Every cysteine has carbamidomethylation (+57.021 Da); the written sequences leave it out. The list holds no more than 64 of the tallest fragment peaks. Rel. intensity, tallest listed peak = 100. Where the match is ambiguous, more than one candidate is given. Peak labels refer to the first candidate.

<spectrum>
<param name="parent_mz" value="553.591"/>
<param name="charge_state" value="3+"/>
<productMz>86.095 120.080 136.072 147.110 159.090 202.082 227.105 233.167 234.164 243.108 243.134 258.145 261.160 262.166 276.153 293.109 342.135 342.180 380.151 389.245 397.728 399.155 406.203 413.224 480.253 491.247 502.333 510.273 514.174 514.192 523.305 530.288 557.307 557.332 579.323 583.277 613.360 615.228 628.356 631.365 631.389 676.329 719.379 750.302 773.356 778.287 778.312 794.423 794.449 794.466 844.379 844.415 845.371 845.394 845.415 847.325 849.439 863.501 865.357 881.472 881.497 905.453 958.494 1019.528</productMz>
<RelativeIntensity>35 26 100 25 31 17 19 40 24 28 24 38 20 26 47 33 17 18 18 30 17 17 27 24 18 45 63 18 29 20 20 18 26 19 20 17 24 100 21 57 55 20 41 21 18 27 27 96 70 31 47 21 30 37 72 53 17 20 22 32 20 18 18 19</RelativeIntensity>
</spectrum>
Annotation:
147.110: y1 +K
276.153: y2 +E
389.245: y3 +I
502.333: y4 +I
631.365: y5 +E
794.423: y6 +Y
881.472: y7 +S
615.228: b6
778.287: b7 +Y
258.145: y2-18
613.360: y5-18
847.325: b8-18
514.174: int PEDGD
86.095: imm L/I
Interpretation: TPEDGDYSYEIIEK
P(correct): 0.99
Molecular formula: C73H107N15O29
Monoisotopic mass: 1657.7359 Da
Share of listed intensity explained: 32%
Cleavages seen: 8 of 13
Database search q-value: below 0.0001
From protein: Microtubule-associated protein 1B (MAP1B, P46821)
Position in protein: 1932-1945
Taxon: Homo sapiens
Stretches of unproven order: T1-D6

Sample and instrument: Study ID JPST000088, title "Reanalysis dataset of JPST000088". Source organism: Homo sapiens. Protein digestion was performed with trypsin. What were the spectra measured on? TripleTOF 5600.